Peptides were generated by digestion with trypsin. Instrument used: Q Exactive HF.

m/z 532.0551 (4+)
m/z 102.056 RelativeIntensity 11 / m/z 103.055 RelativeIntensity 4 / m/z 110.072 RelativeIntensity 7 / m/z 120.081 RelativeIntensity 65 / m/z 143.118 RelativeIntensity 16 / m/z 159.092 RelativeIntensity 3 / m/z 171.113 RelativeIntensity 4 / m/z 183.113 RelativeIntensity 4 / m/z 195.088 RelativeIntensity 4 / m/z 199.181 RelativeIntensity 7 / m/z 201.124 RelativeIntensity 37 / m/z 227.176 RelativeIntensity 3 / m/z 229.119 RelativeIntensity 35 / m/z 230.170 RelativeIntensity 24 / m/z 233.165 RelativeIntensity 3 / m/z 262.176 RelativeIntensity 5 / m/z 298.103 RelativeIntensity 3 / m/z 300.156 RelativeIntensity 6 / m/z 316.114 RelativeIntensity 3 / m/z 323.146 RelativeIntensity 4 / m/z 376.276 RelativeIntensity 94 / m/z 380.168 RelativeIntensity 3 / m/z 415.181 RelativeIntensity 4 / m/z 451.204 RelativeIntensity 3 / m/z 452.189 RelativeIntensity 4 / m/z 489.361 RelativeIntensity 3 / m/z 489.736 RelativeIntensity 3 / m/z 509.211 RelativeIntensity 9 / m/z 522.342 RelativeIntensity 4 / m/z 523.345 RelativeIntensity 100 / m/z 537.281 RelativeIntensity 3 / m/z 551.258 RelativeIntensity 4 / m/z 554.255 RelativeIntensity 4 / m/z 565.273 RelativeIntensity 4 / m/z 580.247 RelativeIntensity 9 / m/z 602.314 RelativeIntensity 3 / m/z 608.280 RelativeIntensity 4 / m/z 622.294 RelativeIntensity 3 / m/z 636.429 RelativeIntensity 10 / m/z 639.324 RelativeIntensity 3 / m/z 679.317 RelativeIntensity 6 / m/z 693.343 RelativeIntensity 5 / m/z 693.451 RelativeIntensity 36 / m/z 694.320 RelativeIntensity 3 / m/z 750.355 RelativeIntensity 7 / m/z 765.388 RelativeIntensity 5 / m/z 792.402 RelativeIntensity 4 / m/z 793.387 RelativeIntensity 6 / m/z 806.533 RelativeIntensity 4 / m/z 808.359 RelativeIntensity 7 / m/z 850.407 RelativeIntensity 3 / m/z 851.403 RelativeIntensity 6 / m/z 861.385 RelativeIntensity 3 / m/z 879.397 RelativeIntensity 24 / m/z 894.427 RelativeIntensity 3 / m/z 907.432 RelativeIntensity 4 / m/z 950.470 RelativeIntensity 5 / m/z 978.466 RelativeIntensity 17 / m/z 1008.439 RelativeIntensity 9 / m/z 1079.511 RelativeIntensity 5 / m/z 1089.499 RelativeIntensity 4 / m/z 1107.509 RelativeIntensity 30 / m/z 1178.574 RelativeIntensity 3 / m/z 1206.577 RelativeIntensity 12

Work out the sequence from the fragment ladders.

Taking the precursor at m/z 532.0551 with its charge of 4+, we get a neutral mass of 2124.191 Da.

Reading the y ions from the C-terminus, with water plus a proton (19.018) as the start:
y1 376.276: +357.258 = K(+229.16)
y2 523.345: +147.069 = F
y3 636.429: +113.084 = L/I
y4 693.451: +57.022 = G
y5 806.533: +113.082 = L/I
Subtracting the last y ion from MH+: 1318.67 = unidentified residues

b series from the N-terminal end, starting value H+ (1.007):
b2 229.119: +228.112 = a gap that could be D + L/I, or E + V, or M + P
b3 300.156: +71.037 = A
b4 415.181: +115.025 = D
b? 793.387: +378.206 = unidentified residues
b? 850.407: +57.020 = G
b? 978.466: +128.059 = Q
b? 1107.509: +129.043 = E
b? 1206.577: +99.068 = V

Given the precursor mass, the b ion at 1206.577 and the y ion at 806.533 break bonds that are 113.10 apart: L/I

What the steps support is (228.112 Da)AD(378.206 Da)GQEVLLGLFK(tmt); they leave the rest open. I and L are not distinguished.

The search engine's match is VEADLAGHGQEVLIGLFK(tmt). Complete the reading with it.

228.112 Da is VE, whose residues add up to 228.111.
378.206 Da is LAGH, whose residues add up to 378.202.
Total: 2124.178 Da calculated, 2124.191 Da from the precursor.

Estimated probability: 0.99
Matched peaks: y2+ at 523.345, y1+ at 376.276, imm(F) at 120.081, a2+ at 201.124, y4+ at 693.451, b2+ at 229.119, b11+ at 1107.509, cleaved tag at 230.170, b10+ at 978.466, int IG-CO at 143.118, b12+ at 1206.577, imm(E) at 102.056, y3+ at 636.429, imm(H) at 110.072, int LI-CO at 199.181, b3+ at 300.156, b8+ at 793.387, y2++ at 262.176, a8+ at 765.388, a10+ at 950.470, a11+ at 1079.511, int IG at 171.113, b11++ at 554.255, y5+ at 806.533, int HGQE at 452.189, b4+ at 415.181, b11-H2O+ at 1089.499, int GH at 195.088, int HGQ at 323.146, b9+ at 850.407, int EAD at 316.114, a12+ at 1178.574, int LI at 227.176, int GHGQ at 380.168, int EAD-H2O at 298.103, b10++ at 489.736